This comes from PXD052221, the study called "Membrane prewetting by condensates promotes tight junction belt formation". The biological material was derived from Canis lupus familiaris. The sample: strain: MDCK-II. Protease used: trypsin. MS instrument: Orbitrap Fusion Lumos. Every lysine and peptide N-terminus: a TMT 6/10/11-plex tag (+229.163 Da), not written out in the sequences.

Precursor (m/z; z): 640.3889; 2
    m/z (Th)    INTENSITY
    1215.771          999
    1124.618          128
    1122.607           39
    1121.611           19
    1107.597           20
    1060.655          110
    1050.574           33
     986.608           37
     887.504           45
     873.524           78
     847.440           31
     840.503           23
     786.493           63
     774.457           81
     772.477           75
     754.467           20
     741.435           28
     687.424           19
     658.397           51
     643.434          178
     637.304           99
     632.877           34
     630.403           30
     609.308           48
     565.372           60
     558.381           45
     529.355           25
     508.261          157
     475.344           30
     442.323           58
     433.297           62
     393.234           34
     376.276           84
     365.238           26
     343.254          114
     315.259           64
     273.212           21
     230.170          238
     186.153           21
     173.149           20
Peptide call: LVSEM(ox)VK
Match confidence: 90%
Matched intensity: 29%
Marked peaks:
376.276: y1
475.344: y2
343.254: b1
442.323: b2
529.355: b3
658.397: b4
558.381: y3-CH4SO
687.424: y4-CH4SO
774.457: y5-CH4SO
873.524: y6-CH4SO
741.435: b5-CH4SO
840.503: b6-CH4SO
315.259: a1
630.403: a4
230.170: tag ion